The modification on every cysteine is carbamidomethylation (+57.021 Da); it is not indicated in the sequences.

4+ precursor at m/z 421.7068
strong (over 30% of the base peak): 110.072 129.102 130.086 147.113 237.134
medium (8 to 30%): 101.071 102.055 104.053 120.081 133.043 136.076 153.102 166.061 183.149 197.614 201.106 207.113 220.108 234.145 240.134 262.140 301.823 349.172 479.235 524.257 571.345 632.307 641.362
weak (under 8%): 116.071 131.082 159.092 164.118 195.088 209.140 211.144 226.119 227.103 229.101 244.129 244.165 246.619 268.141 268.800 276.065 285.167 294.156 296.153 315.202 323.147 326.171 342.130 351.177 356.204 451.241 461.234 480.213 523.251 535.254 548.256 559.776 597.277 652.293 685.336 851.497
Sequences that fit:
- VHGGAGSAQRMPLCDK [high, 99%]
PTMs: only the fixed ones
Molecular formula: C68H114N24O22S2
Precursor error: +0.0 ppm
Share of listed intensity explained: 56%
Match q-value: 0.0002
Organism: Mus musculus
Fragment matches: 147.113 y1; 262.140 y2; 535.254 y4; 632.307 y5; 524.257 y8^2; 559.776 y9^2; 237.134 b2; 294.156 b3; 351.177 b4; 479.235 b6; 461.234 b10^2; 129.102 y1-H2O; 130.086 y1-NH3; 244.129 y2-H2O; 548.256 b7-H2O; 209.140 a2; 451.241 a6; 323.147 internal-HGGA; 356.204 internal-AQR; 101.071 imm(Q); 104.053 imm(M); 110.072 imm(H); 133.043 imm(C(cam))

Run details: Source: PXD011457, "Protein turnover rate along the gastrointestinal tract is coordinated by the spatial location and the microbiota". The specimen is from Mus musculus. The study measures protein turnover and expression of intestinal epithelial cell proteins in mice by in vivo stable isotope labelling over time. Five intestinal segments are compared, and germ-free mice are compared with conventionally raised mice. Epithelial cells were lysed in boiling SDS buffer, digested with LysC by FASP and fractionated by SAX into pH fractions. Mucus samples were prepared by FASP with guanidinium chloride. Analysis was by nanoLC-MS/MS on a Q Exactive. Sample conditions: fraction: SAX fraction pH 11. Dissociation method: HCD.